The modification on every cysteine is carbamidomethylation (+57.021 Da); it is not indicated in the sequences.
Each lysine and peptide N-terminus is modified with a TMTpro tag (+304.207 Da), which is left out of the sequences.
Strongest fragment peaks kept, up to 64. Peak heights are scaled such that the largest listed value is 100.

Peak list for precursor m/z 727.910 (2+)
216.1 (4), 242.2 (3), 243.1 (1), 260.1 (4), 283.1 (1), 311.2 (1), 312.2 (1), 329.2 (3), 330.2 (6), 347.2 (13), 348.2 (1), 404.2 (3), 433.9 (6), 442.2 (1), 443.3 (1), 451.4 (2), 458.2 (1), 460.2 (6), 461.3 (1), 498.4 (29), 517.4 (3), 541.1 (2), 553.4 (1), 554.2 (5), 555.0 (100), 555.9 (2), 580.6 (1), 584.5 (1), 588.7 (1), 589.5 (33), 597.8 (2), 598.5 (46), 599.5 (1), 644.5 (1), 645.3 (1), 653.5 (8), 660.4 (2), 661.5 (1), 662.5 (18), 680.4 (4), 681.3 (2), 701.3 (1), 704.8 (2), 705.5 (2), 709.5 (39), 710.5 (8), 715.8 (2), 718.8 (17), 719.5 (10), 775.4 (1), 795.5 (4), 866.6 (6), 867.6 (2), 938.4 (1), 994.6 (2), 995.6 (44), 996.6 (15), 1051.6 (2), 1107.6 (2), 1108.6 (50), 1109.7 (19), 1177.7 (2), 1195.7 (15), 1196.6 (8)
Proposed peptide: VLYDAEISQI (prob. 99%)
Modifications: only the fixed ones
Formula: C60[13C]7H108N12[15N]2O21
Matched intensity: 49%
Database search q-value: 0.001
Protein's organism: Homo sapiens
Peptide ends: one end was not made by the enzyme
Peak assignments: {"y2-H2O": 242.2, "y2": 260.1, "y3-H2O": 329.2, "y3-NH3": 330.2, "y3": 347.2, "b1": 404.2, "y4": 460.2, "y4 isotope": 461.3, "b2": 517.4, "y5": 589.5, "b3-H2O": 662.5, "b3": 680.4, "b3 isotope": 681.3, "p-H2O 2+": 718.8, "b4": 795.5, "b5": 866.6, "b5 isotope": 867.6, "b6": 995.6, "b6 isotope": 996.6, "y9": 1051.6, "b7": 1108.6, "b7 isotope": 1109.7, "b8": 1195.7, "b8 isotope": 1196.6}

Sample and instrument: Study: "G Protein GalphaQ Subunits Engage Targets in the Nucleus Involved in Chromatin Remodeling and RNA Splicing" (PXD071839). This sample is of Homo sapiens origin. Conditions of this sample: strain: HEK293A; material: cells; extract: streptavidin pulldown of biotinylated proteins; multiplexed conditions: Galphaq(Q209L)-TurboID, Galphaq(wild type)-TurboID, TurboID-CaaX control. Protein cleavage by trypsin. The instrument in this experiment was Orbitrap Fusion; ions were fragmented by CID. Fragment masses are of low resolution, good to about 0.5 m/z.